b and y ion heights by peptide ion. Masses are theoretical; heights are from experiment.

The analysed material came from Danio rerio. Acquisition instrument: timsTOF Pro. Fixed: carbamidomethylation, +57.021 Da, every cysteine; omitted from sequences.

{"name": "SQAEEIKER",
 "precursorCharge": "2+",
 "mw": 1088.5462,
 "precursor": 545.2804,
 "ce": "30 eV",
 "moz": [216.098,287.135,304.162,416.178,432.257,545.220,545.341,658.304,674.383,786.399,803.426,874.463,915.442,1002.521],
 "height": [13,9,19,10,22,15,100,9,46,4,68,69,4,27],
 "annotation": ["b2","b3","y2","b4","y3","b5","y4","b6","y5","b7","y6","y7","b8","y8"]}

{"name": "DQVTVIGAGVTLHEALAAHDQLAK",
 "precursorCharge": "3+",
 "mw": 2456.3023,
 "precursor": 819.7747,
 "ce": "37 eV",
 "moz": [244.093,343.161,356.193,427.230,444.209,543.277,574.320,652.341,656.361,708.883,711.378,713.383,784.420,808.941,837.452,838.454,853.453,872.971,873.973,901.481,958.023,966.537,1007.558,1037.574,1058.081,1107.616,1120.587,1166.616,1171.645],
 "height": [100,46,27,21,34,43,15,34,37,40,7,44,35,27,75,34,23,40,24,48,27,35,23,31,18,60,36,8,10],
 "annotation": ["b2","b3","y6++","y8++","b4","b5","y5","y12++","b6","y13++","y6","b7","b8","y15++","y16++","b17++","y8","y17++","b18++","y18++","y19++","y9","y20++","y10","y21++","y22++","b22++","y11","y23++"]}

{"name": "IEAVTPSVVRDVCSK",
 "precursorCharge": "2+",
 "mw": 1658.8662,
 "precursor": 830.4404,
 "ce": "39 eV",
 "moz": [234.145,243.134,314.171,394.175,413.239,493.244,514.287,608.271,611.340,698.372,764.372,797.440,863.440,896.509,962.509,1049.541,1052.610,1146.594,1247.641,1266.705,1546.789],
 "height": [20,100,64,49,22,57,56,34,26,12,60,40,26,51,26,12,10,56,21,41,43],
 "annotation": ["y2","b2","b3","y3","b4","y4","b5","y5","b6","b7","y6","b8","y7","b9","y8","y9","b10","y10","y11","b12","y14"]}

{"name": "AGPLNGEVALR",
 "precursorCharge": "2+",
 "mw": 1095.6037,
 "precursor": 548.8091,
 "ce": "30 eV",
 "moz": [226.119,288.203,339.203,359.240,453.246,458.309,510.267,587.351,639.310,644.373,738.378,758.416,809.415,871.500,968.552,1025.574],
 "height": [20,22,13,49,18,44,7,30,10,75,11,100,4,43,10,10],
 "annotation": ["b3","y2","b4","y3","b5","y4","b6","y5","b7","y6","b8","y7","b9","y8","y9","y10"]}

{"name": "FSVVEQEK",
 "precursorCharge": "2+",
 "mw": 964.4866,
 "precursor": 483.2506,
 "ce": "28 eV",
 "moz": [235.108,276.155,334.176,404.214,433.245,533.257,562.287,632.325,690.346,731.393,818.425,819.388],
 "height": [26,9,24,32,12,100,10,28,10,49,18,4],
 "annotation": ["b2","y2","b3","y3","b4","y4","b5","y5","b6","y6","y7","b7"]}

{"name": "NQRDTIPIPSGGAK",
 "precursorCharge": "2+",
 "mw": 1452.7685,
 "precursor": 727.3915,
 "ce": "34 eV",
 "moz": [275.171,332.193,399.210,419.225,514.237,516.278,615.284,629.362,726.414,728.369,839.499,938.505,940.546,1035.558,1122.590,1179.612,1236.633,1307.670],
 "height": [28,33,14,33,17,100,24,20,35,38,16,34,6,17,15,15,28,20],
 "annotation": ["y3","y4","b3","y5","b4","y6","b5","y7","y8","b6","y9","b8","y10","b9","b10","b11","b12","b13"]}

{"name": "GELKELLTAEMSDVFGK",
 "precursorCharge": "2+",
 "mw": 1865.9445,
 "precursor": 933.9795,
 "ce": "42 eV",
 "moz": [300.155,351.203,428.250,450.271,557.293,565.298,652.330,670.377,783.371,783.461,884.509,912.413,955.546,983.450,1084.498,1197.582,1215.629,1302.661,1310.666,1516.756],
 "height": [41,100,28,21,36,36,19,64,38,69,35,49,21,39,56,19,21,13,13,37],
 "annotation": ["b3","y3","b4","y4","b5","y5","y6","b6","y7","b7","b8","y8","b9","y9","y10","y11","b11","b12","y12","b14"]}

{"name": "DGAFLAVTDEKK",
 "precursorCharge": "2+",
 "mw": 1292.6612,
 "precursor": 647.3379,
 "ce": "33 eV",
 "moz": [244.093,275.208,391.161,404.250,504.245,519.277,575.282,620.325,674.351,719.393,775.398,790.430,890.425,903.515,1019.468,1050.583,1121.620,1178.642],
 "height": [23,10,56,23,32,35,11,64,16,64,6,100,3,55,3,18,10,11],
 "annotation": ["b3","y2","b4","y3","b5","y4","b6","y5","b7","y6","b8","y7","b9","y8","b10","y9","y10","y11"]}

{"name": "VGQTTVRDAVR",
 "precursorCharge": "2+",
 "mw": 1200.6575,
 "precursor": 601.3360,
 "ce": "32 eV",
 "moz": [274.187,285.156,345.224,386.203,460.251,487.251,586.320,616.353,715.421,742.421,816.469,857.448,917.516,928.485,1027.553,1045.575,1102.596],
 "height": [39,25,100,30,22,28,34,13,24,28,5,39,32,19,12,13,28],
 "annotation": ["y2","b3","y3","b4","y4","b5","b6","y5","y6","b7","y7","b8","y8","b9","b10","y9","y10"]}

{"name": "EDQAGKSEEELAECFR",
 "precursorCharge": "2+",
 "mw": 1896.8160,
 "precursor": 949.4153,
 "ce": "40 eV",
 "moz": [322.187,373.135,482.218,501.194,611.261,629.289,682.298,716.321,795.382,845.364,924.424,974.406,1053.467,1103.449,1269.542,1287.570,1454.658],
 "height": [39,68,98,60,19,51,42,67,39,35,100,18,42,75,86,19,40],
 "annotation": ["y2","b3","y3","b5","y4","b6","y5","b7","y6","b8","y7","b9","y8","b10","y10","b12","y12"]}